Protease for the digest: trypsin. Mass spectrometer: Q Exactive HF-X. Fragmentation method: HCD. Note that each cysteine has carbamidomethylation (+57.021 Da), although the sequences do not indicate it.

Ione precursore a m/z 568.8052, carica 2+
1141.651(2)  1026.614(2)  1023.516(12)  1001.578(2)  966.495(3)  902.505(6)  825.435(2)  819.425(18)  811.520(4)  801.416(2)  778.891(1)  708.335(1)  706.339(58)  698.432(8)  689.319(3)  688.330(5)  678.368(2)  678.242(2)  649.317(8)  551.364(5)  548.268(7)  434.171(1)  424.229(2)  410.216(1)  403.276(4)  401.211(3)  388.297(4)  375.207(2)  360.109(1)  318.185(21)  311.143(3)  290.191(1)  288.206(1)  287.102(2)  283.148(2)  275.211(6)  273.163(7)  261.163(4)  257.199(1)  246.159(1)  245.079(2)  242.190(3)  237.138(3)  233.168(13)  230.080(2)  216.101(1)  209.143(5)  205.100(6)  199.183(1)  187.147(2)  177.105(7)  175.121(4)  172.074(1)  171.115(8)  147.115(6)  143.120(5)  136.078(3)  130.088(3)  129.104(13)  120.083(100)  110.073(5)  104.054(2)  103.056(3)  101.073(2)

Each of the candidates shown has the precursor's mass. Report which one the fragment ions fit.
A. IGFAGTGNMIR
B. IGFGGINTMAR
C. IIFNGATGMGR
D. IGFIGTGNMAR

D, sequence IGFIGTGNMAR.

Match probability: 99%
Annotated peaks: y1 at 175.121 | y2 at 246.159 | y5 at 548.268 | y6 at 649.317 | y7 at 706.339 | y8 at 819.425 | y8^2 at 410.216 | y9 at 966.495 | y10 at 1023.516 | b2 at 171.115 | b3 at 318.185 | y7-18 at 688.330 | y7-17 at 689.319 | y8-18 at 801.416 | y8-18^2 at 401.211 | a2 at 143.120 | a3 at 290.191 | internal GN at 172.074 | internal GF-28 at 177.105 | internal GF at 205.100 | internal GTG at 216.101 | internal FI-28 at 233.168 | internal FI at 261.163 | internal GFIG at 375.207 | M immonium at 104.054 | F immonium at 120.083